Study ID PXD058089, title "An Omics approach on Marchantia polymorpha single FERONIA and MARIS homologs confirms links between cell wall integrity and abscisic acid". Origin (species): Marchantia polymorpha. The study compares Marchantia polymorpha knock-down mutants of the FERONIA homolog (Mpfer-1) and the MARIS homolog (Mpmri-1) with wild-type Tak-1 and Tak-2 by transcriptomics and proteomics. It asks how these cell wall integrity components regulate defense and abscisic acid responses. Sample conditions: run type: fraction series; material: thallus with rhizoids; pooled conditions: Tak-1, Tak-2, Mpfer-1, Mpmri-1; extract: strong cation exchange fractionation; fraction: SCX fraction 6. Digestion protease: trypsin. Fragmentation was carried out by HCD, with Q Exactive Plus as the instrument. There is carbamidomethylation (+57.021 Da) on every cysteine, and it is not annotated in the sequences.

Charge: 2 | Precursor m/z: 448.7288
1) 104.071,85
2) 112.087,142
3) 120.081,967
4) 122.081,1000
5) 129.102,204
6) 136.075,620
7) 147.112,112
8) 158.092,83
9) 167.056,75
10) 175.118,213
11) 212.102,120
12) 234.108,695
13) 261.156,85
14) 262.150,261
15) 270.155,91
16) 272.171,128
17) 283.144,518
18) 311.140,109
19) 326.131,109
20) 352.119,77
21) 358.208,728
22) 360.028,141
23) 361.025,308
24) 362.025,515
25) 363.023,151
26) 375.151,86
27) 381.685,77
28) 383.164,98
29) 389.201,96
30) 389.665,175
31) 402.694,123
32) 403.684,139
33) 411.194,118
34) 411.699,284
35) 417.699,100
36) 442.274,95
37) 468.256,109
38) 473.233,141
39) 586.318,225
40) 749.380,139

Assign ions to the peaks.
Imm-F (120.081), y1-H2O (129.102), Imm-Y (136.075), y1 (147.112), y2 (261.156), a2 (283.144), b2 (311.140), y3 (358.208), y4 (473.233), y5 (586.318), y6 (749.380)

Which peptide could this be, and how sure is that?
FYIDPNK
Certainty: 99%
Other contenders: none close